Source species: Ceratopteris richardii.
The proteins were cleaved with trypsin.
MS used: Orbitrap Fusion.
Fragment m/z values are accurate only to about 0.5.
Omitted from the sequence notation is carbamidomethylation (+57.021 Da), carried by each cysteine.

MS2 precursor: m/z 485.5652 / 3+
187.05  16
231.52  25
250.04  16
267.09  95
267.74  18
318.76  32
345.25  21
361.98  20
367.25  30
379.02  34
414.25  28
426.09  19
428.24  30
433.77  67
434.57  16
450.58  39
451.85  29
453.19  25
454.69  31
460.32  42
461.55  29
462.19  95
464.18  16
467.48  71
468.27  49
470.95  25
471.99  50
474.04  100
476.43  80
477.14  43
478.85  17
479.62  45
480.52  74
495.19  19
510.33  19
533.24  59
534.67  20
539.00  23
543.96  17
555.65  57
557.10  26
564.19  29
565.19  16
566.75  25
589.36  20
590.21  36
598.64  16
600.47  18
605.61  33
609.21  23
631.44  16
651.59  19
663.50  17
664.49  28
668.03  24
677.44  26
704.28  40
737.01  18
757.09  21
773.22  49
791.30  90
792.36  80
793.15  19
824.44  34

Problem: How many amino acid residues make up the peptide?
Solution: A total of 13 residues.

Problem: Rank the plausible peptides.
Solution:
* RPAHAMSDEDVAR, 0.99

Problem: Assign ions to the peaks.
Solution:
- 345.25: y3 +VAR
- 460.32: y4 +D
- 589.36: y5 +E
- 704.28: y6 +D
- 791.30: y7 +S
- 462.19: b4
- 533.24: b5 +A
- 267.09: b5^2
- 555.65: b10^2
- 605.61: b11^2 +V
- 433.77: b8^2 or y12^3
- 479.62: p-H2O^3

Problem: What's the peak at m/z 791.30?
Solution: At m/z 791.30 the ion is y7, which denotes the last 7 residues (SDEDVAR), charge 1+.

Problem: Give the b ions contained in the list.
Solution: b4, b5, b10 and b11.

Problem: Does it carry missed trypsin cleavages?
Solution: It has none.

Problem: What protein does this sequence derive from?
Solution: Tyrosinase copper-binding domain-containing protein (KP509_08G065000, A0A8T2UAP3), residues 84 to 96.